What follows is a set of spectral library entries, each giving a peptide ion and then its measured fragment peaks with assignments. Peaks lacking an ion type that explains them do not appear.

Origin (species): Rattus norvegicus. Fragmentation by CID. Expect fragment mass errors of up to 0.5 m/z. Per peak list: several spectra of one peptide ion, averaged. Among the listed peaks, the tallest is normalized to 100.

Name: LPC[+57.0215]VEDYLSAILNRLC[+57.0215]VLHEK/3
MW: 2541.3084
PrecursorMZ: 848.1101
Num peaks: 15
714.30 2 b6
733.60 3 y12++
777.20 8 y13++
778.40 11 y19+++
799.70 9 b20+++
810.80 100 y20+++
833.70 8 y14++
915.30 13 y15++
972.80 13 y16++
1037.30 35 y17++
1086.80 25 y18++
1134.30 3 b19++
1158.00 9 y19-H2O++ or y19-NH3++
1166.80 31 y19++
1215.40 4 y20++
P(correct): 99%

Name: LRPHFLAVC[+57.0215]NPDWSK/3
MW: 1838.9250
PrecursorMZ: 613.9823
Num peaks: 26
326.20 21 b5++
382.90 51 b6++
418.50 100 b7++
420.30 12 y3
453.80 25 y7++
468.00 75 b8++
503.50 13 y8++
504.40 23 b4
548.10 44 b9++
605.10 55 b10++
632.40 29 y5
651.40 11 b5
711.20 25 b12++
746.40 31 y6
764.50 9 b6
786.20 9 y13++
804.20 29 b13++
835.50 14 b7
847.70 16 b14++
906.40 57 y7
907.40 25 y7 M+1
934.60 11 b8
1005.40 23 y8
1006.50 12 y8 M+1
1076.50 26 y9
1077.50 14 y9 M+1
P(correct): 99%

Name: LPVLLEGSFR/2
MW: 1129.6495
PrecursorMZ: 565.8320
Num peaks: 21
211.10 8 b2
310.20 26 b3
322.30 8 y2
395.30 16 a4
409.30 10 y3
423.30 26 b4
466.30 64 y4
467.30 10 y4 M+1
509.50 90 y9++
536.40 26 b5
537.40 11 b5 M+1
557.10 30 precursor-H2O++
595.30 84 y5
596.30 19 y5 M+1
665.40 22 b6
708.40 100 y6
709.40 24 y6 M+1
821.50 77 y7
822.50 22 y7 M+1
920.50 44 y8
921.60 15 y8 M+1
P(correct): 99%